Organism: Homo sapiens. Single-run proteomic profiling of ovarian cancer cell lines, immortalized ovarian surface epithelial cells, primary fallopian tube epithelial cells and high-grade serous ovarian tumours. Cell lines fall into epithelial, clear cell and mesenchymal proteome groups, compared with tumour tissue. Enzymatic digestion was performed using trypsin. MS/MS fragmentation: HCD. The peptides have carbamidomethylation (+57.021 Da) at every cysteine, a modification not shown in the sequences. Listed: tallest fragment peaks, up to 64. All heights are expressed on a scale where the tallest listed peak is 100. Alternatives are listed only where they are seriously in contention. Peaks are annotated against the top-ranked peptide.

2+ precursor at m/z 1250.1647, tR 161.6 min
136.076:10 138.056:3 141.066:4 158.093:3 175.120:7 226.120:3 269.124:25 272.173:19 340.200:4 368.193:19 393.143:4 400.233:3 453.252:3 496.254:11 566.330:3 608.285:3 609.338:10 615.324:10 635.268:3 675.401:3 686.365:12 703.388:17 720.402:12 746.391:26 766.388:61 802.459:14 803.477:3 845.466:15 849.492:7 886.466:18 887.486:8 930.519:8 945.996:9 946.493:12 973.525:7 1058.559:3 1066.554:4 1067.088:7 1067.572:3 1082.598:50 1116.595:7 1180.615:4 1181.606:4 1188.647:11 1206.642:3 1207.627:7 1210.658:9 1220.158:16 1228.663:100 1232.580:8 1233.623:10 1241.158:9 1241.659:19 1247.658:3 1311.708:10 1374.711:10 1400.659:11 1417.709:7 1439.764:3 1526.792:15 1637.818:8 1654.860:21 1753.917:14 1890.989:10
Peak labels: 1082.598 is y10 | 746.391 is b6 | 269.124 is b2 | 1654.860 is y15 | 368.193 is b3 | 1241.659 is prec-NH3++ | 272.173 is y2 | 1526.792 is y14 | 845.466 is b7 | 1753.917 is y16 | 946.493 is y17++ isotope | 686.365 is y6 | 496.254 is b4 | 1311.708 is y12 | 615.324 is y5 | 1890.989 is y17 | 609.338 is b5 | 1241.158 is prec-H2O++ | 945.996 is y17++ | 1210.658 is y11 | 1637.818 is y15-NH3 | 175.120 is y1 | 1417.709 is b12 | 973.525 is b8 | 141.066 is b1 | 340.200 is a3 | 158.093 is y1-NH3 | 1439.764 is y13 | 226.120 is int QP | 400.233 is y3
ID: [+43.0058]-PQVQLHVQSQTQPVSLANTQPR
Assignment confidence: confident, 99%
Could also be: none
Mods: carbamylation on the N-terminus | Calculated monoisotopic mass: 2498.2990 Da | Mass error: +6.3 ppm | Intensity explained: 49% | Protein's organism: Homo sapiens | Precursor neutral mass: 2498.315 Da | Residues whose order the peaks leave open: P13-L16, N18-T19